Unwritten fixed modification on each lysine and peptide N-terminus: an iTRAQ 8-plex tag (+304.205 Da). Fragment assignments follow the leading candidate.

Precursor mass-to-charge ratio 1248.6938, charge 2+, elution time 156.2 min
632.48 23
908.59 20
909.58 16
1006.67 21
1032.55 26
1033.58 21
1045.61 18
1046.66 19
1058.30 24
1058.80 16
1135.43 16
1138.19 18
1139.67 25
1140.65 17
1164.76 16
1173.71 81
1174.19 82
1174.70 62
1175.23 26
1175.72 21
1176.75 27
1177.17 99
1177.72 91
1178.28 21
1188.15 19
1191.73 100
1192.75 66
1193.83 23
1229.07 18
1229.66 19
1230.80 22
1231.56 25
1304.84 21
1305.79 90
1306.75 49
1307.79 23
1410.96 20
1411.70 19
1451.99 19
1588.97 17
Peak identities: 1191.73 (y8), 1304.84 (y9 +L), 1451.99 (y10 +F), 1588.97 (y11 +H), 632.48 (b3 +VLD), 908.59 (b5 +FE), 1045.61 (b6 +H), 1305.79 (b8 +FL), 1164.76 (a7), 1306.75 (b8 M+1)
Putative peptide: VLDFEHFLPMLQTVAK (confidence 90%)
PTMs: only the fixed ones; Theoretical neutral mass: 2495.4072 Da; Matched intensity: 28%; Cleavages seen: 5 of 15; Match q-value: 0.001

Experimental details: This sample is of Rattus norvegicus origin. Affinity purification of Flag-tagged MEF2A from primary neonatal rat cardiomyocytes was used to define the MEF2A interactome. Digestion: trypsin. Instrument used: Orbitrap Fusion. Fragmentation used: CID. MS2 resolution: low (0.5 m/z tolerance).